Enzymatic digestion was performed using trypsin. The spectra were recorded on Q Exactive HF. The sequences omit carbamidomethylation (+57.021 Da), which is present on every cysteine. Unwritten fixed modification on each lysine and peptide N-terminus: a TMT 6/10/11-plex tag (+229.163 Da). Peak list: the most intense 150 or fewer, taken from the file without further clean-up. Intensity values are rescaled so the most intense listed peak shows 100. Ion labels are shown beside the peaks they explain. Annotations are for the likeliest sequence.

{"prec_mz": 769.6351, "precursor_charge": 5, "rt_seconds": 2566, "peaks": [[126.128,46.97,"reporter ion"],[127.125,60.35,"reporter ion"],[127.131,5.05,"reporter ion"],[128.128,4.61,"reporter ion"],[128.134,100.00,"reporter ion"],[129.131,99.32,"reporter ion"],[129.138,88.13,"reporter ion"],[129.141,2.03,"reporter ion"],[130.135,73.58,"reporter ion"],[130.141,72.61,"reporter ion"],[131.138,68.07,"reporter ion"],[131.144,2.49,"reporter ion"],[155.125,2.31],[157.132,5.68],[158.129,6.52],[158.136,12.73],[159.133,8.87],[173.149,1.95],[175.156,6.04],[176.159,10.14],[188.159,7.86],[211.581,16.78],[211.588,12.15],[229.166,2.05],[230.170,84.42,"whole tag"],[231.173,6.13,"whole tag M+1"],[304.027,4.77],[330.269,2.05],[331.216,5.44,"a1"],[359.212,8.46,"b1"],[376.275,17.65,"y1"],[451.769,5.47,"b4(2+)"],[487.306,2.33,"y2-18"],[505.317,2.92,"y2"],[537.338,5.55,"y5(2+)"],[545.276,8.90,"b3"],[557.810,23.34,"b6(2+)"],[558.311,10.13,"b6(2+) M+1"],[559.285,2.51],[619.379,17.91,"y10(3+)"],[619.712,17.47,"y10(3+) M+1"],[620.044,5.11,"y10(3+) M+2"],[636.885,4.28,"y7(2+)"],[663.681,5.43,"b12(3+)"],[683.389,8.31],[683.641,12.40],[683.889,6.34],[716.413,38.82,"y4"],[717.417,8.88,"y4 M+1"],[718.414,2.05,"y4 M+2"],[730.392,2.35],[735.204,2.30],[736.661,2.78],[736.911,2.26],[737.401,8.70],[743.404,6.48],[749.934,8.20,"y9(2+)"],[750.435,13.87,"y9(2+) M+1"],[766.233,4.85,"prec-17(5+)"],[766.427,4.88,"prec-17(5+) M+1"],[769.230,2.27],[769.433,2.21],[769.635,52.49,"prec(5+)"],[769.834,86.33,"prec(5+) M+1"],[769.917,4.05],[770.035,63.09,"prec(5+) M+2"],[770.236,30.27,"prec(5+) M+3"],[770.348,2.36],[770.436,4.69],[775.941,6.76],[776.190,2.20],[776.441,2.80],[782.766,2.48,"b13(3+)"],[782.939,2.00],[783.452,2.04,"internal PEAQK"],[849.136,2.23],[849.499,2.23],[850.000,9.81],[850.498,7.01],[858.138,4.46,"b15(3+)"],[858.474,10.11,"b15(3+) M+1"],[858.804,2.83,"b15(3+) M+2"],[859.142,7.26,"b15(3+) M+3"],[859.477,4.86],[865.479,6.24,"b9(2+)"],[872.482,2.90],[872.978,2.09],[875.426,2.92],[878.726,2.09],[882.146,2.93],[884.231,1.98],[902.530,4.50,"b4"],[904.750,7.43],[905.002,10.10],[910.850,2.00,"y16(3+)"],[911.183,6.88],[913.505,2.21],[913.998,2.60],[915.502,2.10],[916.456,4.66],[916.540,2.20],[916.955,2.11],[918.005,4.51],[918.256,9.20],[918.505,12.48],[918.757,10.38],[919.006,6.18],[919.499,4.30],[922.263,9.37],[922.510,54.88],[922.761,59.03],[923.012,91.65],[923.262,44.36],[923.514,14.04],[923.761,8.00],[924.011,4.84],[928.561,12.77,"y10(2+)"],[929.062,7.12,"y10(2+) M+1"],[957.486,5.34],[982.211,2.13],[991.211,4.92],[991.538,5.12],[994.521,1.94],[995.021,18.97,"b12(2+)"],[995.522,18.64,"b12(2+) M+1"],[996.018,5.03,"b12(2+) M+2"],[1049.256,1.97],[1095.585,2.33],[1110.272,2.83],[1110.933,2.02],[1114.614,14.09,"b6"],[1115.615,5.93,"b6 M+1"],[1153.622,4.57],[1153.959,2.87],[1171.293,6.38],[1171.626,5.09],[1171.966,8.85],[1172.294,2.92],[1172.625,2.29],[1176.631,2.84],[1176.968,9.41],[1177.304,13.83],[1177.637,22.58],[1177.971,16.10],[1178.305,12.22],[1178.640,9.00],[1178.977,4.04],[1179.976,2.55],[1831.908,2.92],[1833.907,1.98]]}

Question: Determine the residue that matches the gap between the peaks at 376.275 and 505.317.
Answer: Observed 129.042, residue mass 129.043, matched to glutamate (E).

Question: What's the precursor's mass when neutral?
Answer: That works out to 3843.139 Da: (m/z − 1.00728) × 5.

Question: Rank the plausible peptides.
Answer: EGEKPDEKESGDKPEAQKPNEK
Match confidence: very high

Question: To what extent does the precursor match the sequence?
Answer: Compared with the calculated m/z (769.6361), the error amounts to -1.3 ppm.

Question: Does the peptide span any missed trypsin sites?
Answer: Yes: after K8 (1 in all).